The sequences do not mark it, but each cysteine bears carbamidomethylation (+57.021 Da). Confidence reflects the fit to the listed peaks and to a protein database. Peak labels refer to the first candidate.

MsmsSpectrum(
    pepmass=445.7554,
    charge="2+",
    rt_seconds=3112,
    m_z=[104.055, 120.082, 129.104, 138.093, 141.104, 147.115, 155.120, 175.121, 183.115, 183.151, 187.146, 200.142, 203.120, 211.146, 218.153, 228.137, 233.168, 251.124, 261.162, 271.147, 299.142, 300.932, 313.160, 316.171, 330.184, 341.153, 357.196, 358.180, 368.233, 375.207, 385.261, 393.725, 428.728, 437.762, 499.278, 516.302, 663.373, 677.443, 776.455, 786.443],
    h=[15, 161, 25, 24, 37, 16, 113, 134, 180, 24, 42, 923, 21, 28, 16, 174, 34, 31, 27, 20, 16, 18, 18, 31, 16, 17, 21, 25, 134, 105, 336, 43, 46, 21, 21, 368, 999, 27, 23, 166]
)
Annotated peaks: 175.121 y1+ +R, 385.261 y3+ +PI, 516.302 y4+ +M, 663.373 y5+ +F, 776.455 y6+ +L, 228.137 b2+ +NL, 375.207 b3+ +F, 368.233 y3-NH3+, 499.278 y4-NH3+, 357.196 b3-H2O+, 358.180 b3-NH3+, 200.142 a2+, 183.151 internal-PI-CO, 211.146 internal-PI, 233.168 internal-LF-CO, 261.162 internal-LF, 104.055 imm M, 120.082 imm F
Best candidate: NLFMPIR
Confidence: 99%
Modifications: none | Chemical formula: C41H67N11O9S | Mass error: +13.3 ppm | Matched intensity: 79% | Backbone bonds with an ion: 5 of 6 | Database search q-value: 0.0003 | Neutral mass: 889.496 Da | Residues the ladder does not order: P5-I6

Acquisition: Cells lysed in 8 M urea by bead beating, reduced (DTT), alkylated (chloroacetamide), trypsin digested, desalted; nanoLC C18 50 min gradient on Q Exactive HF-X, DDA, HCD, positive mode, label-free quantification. Recorded for this sample: material: bacterial cells; medium: meat simulation medium; time: exponential growth phase. Digestion: trypsin. MS2 spectra: HCD, acquired on Q Exactive HF-X.